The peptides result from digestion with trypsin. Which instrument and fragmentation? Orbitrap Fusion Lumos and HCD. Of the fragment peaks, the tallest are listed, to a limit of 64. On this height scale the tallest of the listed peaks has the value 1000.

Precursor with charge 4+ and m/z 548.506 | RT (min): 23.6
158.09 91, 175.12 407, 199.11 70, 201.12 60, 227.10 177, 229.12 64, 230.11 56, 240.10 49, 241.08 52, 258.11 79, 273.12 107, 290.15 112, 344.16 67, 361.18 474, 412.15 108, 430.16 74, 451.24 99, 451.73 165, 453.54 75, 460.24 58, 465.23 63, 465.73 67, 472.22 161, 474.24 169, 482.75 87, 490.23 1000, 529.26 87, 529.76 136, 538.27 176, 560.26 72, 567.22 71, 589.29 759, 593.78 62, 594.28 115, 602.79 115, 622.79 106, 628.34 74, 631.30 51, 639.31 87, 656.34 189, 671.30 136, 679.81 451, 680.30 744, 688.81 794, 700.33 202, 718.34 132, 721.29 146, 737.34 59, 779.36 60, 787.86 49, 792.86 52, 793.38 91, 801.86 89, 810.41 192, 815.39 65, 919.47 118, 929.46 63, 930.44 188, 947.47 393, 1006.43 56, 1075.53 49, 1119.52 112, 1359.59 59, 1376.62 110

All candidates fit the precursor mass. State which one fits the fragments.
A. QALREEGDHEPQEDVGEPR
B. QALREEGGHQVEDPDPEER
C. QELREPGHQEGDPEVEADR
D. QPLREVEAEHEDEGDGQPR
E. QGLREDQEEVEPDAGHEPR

Option C: QELREPGHQEGDPEVEADR.

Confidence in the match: 99%
Peak annotations:
158.09  y1-NH3+
175.12  y1+
199.11  internal-EP-CO
201.12  internal-EV-CO
227.10  internal-EP
229.12  internal-EV
230.11  a2+
240.10  b2-H2O+
241.08  b2-NH3+
258.11  b2+
273.12  y2-NH3+
290.15  y2+
344.16  y3-NH3+
361.18  y3+
430.16  internal-QEGD
465.23  b8-H2O++
465.73  b8-NH3++
472.22  y4-H2O+
474.24  b8++
490.23  y4+
529.26  b9-H2O++
529.76  b9-NH3++
538.27  b9++
589.29  y5+
593.78  b10-H2O++
594.28  b10-NH3++
602.79  b10++
622.79  b11-NH3++
628.34  a5+
631.30  b11++
639.31  b5-NH3+
656.34  b5+
679.81  b12-H2O++
680.30  b12-NH3++
688.81  b12++
700.33  y6-H2O+
718.34  y6+
737.34  b13++
792.86  b14-H2O++
793.38  b7-NH3+
801.86  b14++
810.41  b7+
815.39  y7+
919.47  a8+
929.46  b8-H2O+
930.44  b8-NH3+
947.47  b8+
1075.53  b9+
1359.59  b12-NH3+
1376.62  b12+